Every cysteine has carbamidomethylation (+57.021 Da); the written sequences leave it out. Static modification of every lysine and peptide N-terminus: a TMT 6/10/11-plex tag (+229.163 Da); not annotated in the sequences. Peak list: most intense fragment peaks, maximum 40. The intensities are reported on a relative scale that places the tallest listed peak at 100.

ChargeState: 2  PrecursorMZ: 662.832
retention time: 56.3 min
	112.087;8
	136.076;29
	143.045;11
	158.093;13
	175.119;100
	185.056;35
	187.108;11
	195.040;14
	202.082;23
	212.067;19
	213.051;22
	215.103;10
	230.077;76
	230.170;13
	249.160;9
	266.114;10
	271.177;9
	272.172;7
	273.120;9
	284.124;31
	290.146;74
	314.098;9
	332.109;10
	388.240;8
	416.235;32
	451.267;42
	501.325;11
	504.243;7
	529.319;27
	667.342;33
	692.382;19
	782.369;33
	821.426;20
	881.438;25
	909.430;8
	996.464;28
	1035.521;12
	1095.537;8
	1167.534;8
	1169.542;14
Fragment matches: 175.119 = y1 +R, 290.146 = y2 +D, 504.243 = y4 +VD, 909.430 = y7 +IYE, 416.235 = b2 +GE, 529.319 = b3 +I, 692.382 = b4 +Y, 821.426 = b5 +E, 1035.521 = b7 +VD, 158.093 = y1-NH3, 273.120 = y2-NH3, 388.240 = a2, 501.325 = a3, 187.108 = internal VD-CO, 215.103 = internal VD, 112.087 = R-NH3 immonium, 136.076 = Y immonium, 230.170 = intact tag
Best match: GEIYEVDDR (prob. 99%)
Mods: only the fixed ones
Molecular formula: C54[13C]4H90N13[15N]O21
Intensity explained: 46%
Bond coverage: 6 of 8
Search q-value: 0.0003
Protein match: Troponin C-akin-1 protein (Tina-1, Q9W0Y1)
Position in protein: 75-83
Measured neutral mass: 1323.649 Da
Termini: one end was not made by the enzyme

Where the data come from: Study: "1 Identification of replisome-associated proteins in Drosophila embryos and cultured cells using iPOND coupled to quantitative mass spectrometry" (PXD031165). Derived from Drosophila melanogaster. Sample conditions: extract: iPOND streptavidin pull-down of EdU-labelled nascent chromatin; multiplexed conditions: EdU pulse and thymidine chase replicates. Protease: trypsin. Precursors were fragmented using HCD.